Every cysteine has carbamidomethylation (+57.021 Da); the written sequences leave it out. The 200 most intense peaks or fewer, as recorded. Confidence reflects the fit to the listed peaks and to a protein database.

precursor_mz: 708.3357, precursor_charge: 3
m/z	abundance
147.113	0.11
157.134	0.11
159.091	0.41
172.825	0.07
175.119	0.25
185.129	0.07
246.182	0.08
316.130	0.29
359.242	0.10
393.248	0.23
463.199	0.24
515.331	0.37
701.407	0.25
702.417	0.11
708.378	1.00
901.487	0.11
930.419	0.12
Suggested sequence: GPGGRGEFGDYEAEWGVLAR
Certainty: 90%
PTMs: none
Molecular formula: C94H135N27O30
Bond coverage: 6 of 19
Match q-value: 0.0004
Observed mass: 2121.985 Da
Order not fixed by the main ion series: G1-D10, Y11-E12, A13-E14, G16-V17, L18-A19
Peak assignments: 157.134 -> LA-CO internal | 159.091 -> Imm-W | 175.119 -> y1 | 185.129 -> LA internal | 316.130 -> EW internal | 359.242 -> y3 | 515.331 -> y5 | 701.407 -> y6 | 901.487 -> y8 | 930.419 -> b10

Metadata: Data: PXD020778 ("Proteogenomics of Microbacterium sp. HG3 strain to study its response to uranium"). Taxonomy: Microbacterium sp. Sample details: strain: HG3. Enzymatic digestion was performed using trypsin. Mass spectrometer: Q Exactive HF.